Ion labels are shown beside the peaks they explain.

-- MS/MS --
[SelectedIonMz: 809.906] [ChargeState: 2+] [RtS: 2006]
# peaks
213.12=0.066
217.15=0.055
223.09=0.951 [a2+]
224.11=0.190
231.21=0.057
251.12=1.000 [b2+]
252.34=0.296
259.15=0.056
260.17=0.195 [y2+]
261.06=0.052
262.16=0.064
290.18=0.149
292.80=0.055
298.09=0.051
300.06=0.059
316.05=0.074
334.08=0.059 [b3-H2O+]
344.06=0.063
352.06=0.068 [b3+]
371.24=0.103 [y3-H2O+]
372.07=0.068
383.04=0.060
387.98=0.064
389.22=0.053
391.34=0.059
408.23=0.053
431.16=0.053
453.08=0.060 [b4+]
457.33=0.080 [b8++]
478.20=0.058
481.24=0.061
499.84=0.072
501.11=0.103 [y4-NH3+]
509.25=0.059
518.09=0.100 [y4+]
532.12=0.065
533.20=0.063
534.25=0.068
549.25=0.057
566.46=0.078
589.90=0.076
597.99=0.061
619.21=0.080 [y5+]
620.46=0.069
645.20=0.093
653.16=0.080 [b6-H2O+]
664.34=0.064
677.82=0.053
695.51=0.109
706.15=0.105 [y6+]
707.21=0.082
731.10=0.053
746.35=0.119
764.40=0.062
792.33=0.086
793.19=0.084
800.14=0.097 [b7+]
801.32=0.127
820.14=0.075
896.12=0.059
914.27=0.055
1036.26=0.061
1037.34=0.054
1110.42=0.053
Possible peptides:
1) HLTTMSELSTEEIK | 0.99
Chemical formula: C68H115N17O26S
Monoisotopic mass: 1617.7920 Da
Cleavages seen: 8 of 13
Source protein: Aspartate carbamoyltransferase catalytic subunit (pyrB, P05654)
Residues: 3-16
Taxon: Bacillus subtilis
Residues whose order the peaks leave open: H1-L2, M5-E7, I13-K14

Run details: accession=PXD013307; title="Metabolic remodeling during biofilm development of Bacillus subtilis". Organism: Bacillus subtilis subsp. subtilis NCIB 3610 = ATCC 6051 = DSM 10. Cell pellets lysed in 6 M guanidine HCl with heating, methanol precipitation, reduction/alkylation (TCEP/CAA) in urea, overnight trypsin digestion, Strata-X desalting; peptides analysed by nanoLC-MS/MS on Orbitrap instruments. Sample details: strain: NCIB 3610; material: pellicle biofilm cells; time: 28 h. Proteolysis was carried out with trypsin. Peptides were fragmented with HCD. Low-resolution MS/MS; allow 0.5 m/z on fragment masses.